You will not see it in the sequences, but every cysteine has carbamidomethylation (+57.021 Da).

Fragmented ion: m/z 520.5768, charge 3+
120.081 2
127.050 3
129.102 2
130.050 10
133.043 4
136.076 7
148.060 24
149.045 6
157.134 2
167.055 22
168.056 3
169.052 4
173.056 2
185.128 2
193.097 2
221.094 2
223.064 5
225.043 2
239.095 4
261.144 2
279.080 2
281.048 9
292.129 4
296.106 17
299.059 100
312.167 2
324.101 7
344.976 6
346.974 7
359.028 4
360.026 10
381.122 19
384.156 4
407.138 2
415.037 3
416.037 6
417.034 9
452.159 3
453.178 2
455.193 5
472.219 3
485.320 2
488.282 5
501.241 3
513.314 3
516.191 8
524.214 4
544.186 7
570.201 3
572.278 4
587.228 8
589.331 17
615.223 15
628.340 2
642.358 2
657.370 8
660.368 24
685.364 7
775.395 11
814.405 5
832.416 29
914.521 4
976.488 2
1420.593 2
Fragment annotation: [(148.06, "y1"), (261.14, "y2"), (488.28, "y4"), (589.33, "y5"), (660.37, "y6"), (775.40, "y7"), (832.42, "y8"), (324.10, "b2"), (381.12, "b3"), (544.19, "b4"), (615.22, "b5"), (130.05, "y1-H2O"), (642.36, "y6-H2O"), (814.41, "y8-H2O"), (133.04, "a1"), (296.11, "a2"), (516.19, "a4"), (587.23, "a5"), (157.13, "AL-CO internal"), (173.06, "GD internal"), (185.13, "AL internal"), (193.10, "YG-CO internal"), (221.09, "YG internal"), (292.13, "GYA internal"), (384.16, "YGY internal"), (455.19, "YGYA internal"), (136.08, "imm(Y)")]
Candidate: CYGYALGDATRAIE 0.99
Modifications: only the fixed ones
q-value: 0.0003
Protein match: Serine/threonine-protein phosphatase 5 (PPP5C, P53041)
Position in protein: 77-90
Organism: Homo sapiens
Order not shown by the fragments: C1-Y2, R11-A12

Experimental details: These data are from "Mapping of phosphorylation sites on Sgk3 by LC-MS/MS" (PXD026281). Source organism: Homo sapiens. Sample conditions: strain: HEK 293T cells (expression host); material: purified recombinant Sgk3 protein; extract: GluC digest. The peptides result from digestion with Glu-C. The peptides were measured on Q Exactive. Fragment peaks have been charge-reduced to 1+ wherever their charge could be determined.